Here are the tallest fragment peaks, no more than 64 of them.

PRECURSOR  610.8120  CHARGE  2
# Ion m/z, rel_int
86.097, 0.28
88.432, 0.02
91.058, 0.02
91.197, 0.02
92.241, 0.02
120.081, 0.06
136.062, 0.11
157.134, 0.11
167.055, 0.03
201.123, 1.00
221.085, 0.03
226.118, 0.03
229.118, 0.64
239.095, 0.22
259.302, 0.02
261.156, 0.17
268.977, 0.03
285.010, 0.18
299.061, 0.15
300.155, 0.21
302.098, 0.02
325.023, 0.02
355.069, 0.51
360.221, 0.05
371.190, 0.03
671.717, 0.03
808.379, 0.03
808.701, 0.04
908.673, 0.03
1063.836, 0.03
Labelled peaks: y2 +NK (261.156) | y3 +V (360.221) | y7 (808.379) | b2 +DI (229.118) | b3 +A (300.155) | a2 (201.123) | internal-GED (302.098) | internal-ALGE (371.190) | immonium L/I (86.097) | immonium F (120.081)
Likeliest peptide: DIALGEDFVNK
Assignment confidence: 99%
Molecular formula: C54H85N13O19; Calculated monoisotopic mass: 1219.6085 Da; Precursor error: +0.8 ppm; Explained intensity: 60%; Cleavages seen: 5 of 10

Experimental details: Proteins were cut into peptides with trypsin.